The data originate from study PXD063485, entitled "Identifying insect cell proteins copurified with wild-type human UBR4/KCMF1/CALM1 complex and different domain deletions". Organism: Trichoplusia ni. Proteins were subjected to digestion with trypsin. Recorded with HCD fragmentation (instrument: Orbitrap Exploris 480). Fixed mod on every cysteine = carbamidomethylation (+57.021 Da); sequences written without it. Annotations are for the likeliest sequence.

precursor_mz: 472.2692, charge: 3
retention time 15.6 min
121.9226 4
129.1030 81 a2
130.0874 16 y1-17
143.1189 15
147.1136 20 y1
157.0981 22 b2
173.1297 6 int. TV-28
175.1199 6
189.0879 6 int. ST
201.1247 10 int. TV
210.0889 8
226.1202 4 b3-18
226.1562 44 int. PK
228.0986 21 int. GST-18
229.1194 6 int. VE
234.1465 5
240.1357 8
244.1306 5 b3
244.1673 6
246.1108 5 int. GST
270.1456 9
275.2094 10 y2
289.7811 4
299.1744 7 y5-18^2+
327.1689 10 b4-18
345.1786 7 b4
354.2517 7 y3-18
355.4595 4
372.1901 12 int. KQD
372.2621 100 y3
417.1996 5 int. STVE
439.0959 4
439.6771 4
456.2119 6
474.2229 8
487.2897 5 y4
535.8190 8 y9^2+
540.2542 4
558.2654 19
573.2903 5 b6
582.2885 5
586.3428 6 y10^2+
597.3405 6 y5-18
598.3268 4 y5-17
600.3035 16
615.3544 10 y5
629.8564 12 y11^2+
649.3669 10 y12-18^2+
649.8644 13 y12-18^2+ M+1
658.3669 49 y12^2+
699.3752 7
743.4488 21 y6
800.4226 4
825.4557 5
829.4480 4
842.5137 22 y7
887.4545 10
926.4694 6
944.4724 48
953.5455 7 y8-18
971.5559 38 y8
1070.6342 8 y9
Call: VGSTVEVKQDPKK
Certainty: high
Elemental formula: C61H107N17O21
Precursor mass error: +2.1 ppm
Backbone bonds with an ion: 12 of 12
Precursor neutral mass: 1413.786 Da
Residues whose order the peaks leave open: none